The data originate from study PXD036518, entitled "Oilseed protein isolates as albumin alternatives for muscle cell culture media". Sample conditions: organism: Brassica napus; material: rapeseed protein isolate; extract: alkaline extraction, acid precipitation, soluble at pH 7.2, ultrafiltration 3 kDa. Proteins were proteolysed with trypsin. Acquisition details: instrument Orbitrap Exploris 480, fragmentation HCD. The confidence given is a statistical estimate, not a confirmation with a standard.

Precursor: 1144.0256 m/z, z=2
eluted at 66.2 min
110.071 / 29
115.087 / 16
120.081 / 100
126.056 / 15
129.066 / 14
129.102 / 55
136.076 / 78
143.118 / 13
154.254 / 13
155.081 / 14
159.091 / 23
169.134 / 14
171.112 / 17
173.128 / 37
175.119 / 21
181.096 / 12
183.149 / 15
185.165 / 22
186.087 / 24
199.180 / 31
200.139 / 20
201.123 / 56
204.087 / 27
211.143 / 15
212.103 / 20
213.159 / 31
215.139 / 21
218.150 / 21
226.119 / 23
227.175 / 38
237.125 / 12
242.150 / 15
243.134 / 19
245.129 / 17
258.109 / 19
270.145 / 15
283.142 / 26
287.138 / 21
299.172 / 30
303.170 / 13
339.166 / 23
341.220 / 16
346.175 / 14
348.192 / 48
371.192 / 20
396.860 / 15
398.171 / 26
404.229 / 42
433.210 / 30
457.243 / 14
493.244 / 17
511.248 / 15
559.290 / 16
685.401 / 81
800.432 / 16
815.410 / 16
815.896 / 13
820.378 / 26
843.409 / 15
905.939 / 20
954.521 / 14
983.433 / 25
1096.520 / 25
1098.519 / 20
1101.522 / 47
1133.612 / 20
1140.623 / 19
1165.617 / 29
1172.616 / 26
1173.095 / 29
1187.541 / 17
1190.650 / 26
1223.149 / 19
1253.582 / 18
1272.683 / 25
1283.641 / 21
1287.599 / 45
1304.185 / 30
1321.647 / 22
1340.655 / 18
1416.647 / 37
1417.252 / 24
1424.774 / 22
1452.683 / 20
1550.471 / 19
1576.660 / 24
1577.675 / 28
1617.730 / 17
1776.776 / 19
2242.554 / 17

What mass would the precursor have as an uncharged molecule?
Mass (neutral) 2286.037 Da, computed as (m/z − 1.00728) × 2.

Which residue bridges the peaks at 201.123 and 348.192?
Gap: 147.069 | Match: phenylalanine (F) | Residue mass: 147.068

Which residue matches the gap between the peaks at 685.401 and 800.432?
Difference 115.031, in line with aspartate (D) (residue mass 115.027).

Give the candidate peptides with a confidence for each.
SIFYSLC[Carbamidomethyl]EWGEDDPALWAK
Chance of being right: 99%
Other candidates: none

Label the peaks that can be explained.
{"120.081": "imm F", "129.102": "y1-H2O", "136.076": "imm Y", "159.091": "imm W", "173.128": "a2", "200.139": "y2-H2O", "201.123": "b2", "218.150": "y2", "348.192": "b3", "398.171": "int(FYS)", "404.229": "y3", "493.244": "b4-H2O", "511.248": "b4", "685.401": "y6", "800.432": "y7", "1101.522": "y10", "1287.599": "y11", "1416.647": "y12", "1576.660": "y13", "1577.675": "y13 M+1", "1776.776": "y15"}

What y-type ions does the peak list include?
y2, y3, y6, y7, y10, y11, y12, y13 and y15.

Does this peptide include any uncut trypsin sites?
None.